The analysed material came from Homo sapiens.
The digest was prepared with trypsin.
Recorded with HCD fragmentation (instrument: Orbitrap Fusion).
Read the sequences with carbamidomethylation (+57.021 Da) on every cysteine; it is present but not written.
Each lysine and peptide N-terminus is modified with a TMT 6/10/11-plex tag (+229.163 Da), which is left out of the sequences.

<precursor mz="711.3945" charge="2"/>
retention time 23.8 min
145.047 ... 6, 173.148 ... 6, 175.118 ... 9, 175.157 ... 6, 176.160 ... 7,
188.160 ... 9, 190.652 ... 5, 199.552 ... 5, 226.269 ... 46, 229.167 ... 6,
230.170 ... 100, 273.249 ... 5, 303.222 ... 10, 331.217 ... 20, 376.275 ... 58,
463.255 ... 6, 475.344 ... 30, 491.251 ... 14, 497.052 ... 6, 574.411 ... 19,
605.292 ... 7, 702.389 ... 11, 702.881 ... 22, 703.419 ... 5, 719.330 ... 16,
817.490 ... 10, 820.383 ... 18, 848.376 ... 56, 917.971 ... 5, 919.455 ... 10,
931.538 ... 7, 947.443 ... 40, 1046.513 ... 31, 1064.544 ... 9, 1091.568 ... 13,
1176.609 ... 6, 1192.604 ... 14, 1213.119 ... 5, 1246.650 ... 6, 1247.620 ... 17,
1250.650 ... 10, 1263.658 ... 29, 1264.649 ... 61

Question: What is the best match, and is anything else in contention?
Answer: TCNNEVVK
Assignment confidence: 0.99

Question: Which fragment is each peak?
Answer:
* 376.275 = y1
* 475.344 = y2
* 574.411 = y3
* 817.490 = y5
* 931.538 = y6
* 1091.568 = y7
* 331.217 = b1
* 491.251 = b2
* 605.292 = b3
* 719.330 = b4
* 848.376 = b5
* 947.443 = b6
* 1046.513 = b7
* 303.222 = a1
* 463.255 = a2
* 820.383 = a5
* 702.389 = precursor-H2O²⁺
* 702.881 = precursor-NH3²⁺
* 230.170 = tag ion

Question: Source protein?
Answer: Mediator of RNA polymerase II transcription subunit 6 (MED6, O75586), residues 44 to 51.

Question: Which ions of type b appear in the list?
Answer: b1, b2, b3, b4, b5, b6 and b7.

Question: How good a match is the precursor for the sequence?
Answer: Error -0.4 ppm vs. calculated m/z 711.3948.

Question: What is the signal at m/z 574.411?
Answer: The identity of the m/z 574.411 peak is y3: the last 3 residues (VVK), charge 1+.